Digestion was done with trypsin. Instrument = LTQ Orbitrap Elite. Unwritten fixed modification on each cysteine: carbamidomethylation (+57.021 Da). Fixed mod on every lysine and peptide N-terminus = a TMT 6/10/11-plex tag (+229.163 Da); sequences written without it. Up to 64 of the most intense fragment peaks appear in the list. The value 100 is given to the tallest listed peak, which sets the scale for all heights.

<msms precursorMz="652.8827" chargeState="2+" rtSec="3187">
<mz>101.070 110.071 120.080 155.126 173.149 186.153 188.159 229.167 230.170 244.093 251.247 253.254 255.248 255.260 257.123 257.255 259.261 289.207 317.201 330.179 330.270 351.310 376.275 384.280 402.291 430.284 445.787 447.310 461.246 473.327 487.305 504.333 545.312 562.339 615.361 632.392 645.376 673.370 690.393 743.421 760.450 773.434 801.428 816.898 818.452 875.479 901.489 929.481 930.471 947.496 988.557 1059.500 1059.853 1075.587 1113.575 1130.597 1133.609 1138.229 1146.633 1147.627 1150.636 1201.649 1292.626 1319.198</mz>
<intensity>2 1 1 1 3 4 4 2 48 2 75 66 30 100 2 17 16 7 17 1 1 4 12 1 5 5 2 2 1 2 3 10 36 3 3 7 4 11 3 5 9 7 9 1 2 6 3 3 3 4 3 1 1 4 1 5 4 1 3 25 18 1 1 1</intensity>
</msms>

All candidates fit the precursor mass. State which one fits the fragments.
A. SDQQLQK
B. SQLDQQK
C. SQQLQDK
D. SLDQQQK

D: SLDQQQK. Count the b and y ions that match: 6 for A, 8 for B, 4 for C and 12 for D.

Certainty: 0.99
What each peak is:
- y1, 376.275
- y2, 504.333
- y3, 632.392
- y4, 760.450
- y5, 875.479
- y6, 988.557
- b1, 317.201
- b2, 430.284
- b3, 545.312
- b4, 673.370
- b5, 801.428
- b6, 929.481
- y2-NH3, 487.305
- y3-NH3, 615.361
- y4-NH3, 743.421
- a1, 289.207
- a2, 402.291
- a4, 645.376
- a5, 773.434
- a6, 901.489
- imm Q, 101.070
- whole tag, 230.170